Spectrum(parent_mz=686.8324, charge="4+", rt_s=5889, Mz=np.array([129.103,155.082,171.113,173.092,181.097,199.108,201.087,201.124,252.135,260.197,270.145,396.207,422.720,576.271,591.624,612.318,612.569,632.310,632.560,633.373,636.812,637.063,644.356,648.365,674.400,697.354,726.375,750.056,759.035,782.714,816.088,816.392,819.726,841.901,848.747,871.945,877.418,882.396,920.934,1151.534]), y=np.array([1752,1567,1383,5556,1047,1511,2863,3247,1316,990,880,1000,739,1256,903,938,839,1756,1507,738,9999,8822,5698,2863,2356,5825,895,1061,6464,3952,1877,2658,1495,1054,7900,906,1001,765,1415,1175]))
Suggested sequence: AEPTAPLSHSASSDPADRLS[Phospho]PFLAAR, good
Elemental formula: C115H183N34O42P
Monoisotopic mass: 2743.2967 Da
Explained intensity: 72%
Bonds covered: 9 of 25
Species: Homo sapiens
Specificity: one end was not made by the enzyme
Order not shown by the fragments: A1-E2, P6-H9, S12-D14, P15-S20, P21-R26
Identified fragments:
mz,ion
674.400,y6+
697.354,y12++
841.901,y15++
877.418,y16++
920.934,y17++
759.035,y21+++
782.714,y22+++
816.392,y23+++
848.747,y24+++
636.812,y24++++
201.087,b2+
648.365,y12-H3PO4++
871.945,y17-H3PO4++
173.092,a2+
270.145,a3+
171.113,internal-PT-CO
181.097,internal-PT-H2O
199.108,internal-PT
201.124,internal-LS
637.063,y24++++ 13C

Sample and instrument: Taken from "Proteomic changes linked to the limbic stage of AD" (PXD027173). In terms of species, the sample is from Homo sapiens. Enzyme used for proteolysis: trypsin. MS/MS on Q Exactive HF, fragmentation by HCD.